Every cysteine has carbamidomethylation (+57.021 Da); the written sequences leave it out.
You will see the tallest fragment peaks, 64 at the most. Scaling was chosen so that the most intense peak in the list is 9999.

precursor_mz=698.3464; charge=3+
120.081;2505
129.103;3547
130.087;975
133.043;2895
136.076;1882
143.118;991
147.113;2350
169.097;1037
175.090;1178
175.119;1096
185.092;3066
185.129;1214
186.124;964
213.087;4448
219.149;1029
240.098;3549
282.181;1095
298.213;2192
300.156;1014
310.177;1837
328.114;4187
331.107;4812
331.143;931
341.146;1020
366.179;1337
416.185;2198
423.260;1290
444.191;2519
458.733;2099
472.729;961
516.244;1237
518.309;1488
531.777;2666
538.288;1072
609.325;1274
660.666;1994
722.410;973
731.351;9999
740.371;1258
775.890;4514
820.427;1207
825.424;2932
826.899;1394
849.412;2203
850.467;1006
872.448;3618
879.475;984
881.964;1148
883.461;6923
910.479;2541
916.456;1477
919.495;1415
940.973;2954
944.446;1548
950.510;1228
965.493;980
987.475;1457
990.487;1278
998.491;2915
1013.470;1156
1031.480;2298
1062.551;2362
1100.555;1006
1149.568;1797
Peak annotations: 147.11: y1 +K, 310.18: y2 +Y, 423.26: y3 +L, 538.29: y4 +D, 609.33: y5 +A, 722.41: y6 +L, 850.47: y7 +Q, 965.49: y8 +D, 1062.55: y9 +P, 531.78: y9²⁺, 883.46: y15²⁺, 940.97: y16²⁺ +D, 998.49: y17²⁺ +D, 213.09: b2 +PD, 328.11: b3 +D, 416.19: b7²⁺, 944.45: b8 +I, 472.73: b8²⁺, 1031.48: b9 +S, 516.24: b9²⁺, 129.10: y1-H2O, 130.09: y1-NH3, 1013.47: b9-H2O, 185.09: a2, 916.46: a8, 185.13: LA internal, 300.16: LAD internal, 341.15: PDQ internal, 136.08: imm(Y)
Call: PDDPSRYISPDQLADLYK
Confidence in the match: very strong, 99%
Molecular formula: C93H141N23O32 | Theoretical neutral mass: 2092.0113 Da | Matched intensity: 45% | Bonds covered: 14 of 17 | Protein: Alpha-enolase (ENO1, P06733) | Location: 264-281 | Measured neutral mass: 2092.017 Da | Residues whose order the peaks leave open: P4-Y7

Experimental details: organism=Homo sapiens. Tandem mass spectra were obtained by HCD.